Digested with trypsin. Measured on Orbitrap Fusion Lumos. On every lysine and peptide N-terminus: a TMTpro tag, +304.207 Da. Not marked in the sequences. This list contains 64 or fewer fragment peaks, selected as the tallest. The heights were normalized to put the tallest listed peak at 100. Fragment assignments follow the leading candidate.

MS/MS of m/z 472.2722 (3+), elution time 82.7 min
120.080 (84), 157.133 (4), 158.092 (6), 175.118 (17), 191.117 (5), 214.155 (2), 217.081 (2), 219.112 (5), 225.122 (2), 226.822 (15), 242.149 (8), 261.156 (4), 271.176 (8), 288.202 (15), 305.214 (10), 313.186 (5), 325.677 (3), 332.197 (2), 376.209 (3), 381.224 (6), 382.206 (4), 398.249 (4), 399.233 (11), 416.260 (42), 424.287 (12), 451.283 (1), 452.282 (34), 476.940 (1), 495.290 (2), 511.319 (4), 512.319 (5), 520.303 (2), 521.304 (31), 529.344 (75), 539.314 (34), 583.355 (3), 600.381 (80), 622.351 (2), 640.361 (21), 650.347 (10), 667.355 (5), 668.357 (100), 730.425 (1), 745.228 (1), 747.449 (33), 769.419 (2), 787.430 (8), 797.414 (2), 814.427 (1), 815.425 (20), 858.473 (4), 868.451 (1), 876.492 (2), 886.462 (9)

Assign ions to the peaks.
175.118  y1+ +R
288.202  y2+ +L
416.260  y3+ +Q
529.344  y4+ +L
600.381  y5+ +A
747.449  y6+ +F
876.492  y7+ +E
452.282  b1+ +F
539.314  b2+ +S
668.357  b3+ +E
815.425  b4+ +F
886.462  b5+ +A
158.092  y1-NH3+
271.176  y2-NH3+
398.249  y3-H2O+
399.233  y3-NH3+
512.319  y4-NH3+
583.355  y5-NH3+
730.425  y6-NH3+
858.473  y7-H2O+
521.304  b2-H2O+
650.347  b3-H2O+
797.414  b4-H2O+
868.451  b5-H2O+
424.287  a1+
511.319  a2+
640.361  a3+
787.430  a4+
191.117  internal FA-CO
214.155  internal LQ-CO
217.081  internal SE
219.112  internal FA
242.149  internal LQ
313.186  internal ALQ
332.197  internal FAL
120.080  Imm-F
305.214  cleaved tag

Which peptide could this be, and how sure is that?
- FSEFALQLR (99%)

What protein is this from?
Small ribosomal subunit protein uS4A (rpsD1, Q6MJ35), residues 50 to 58.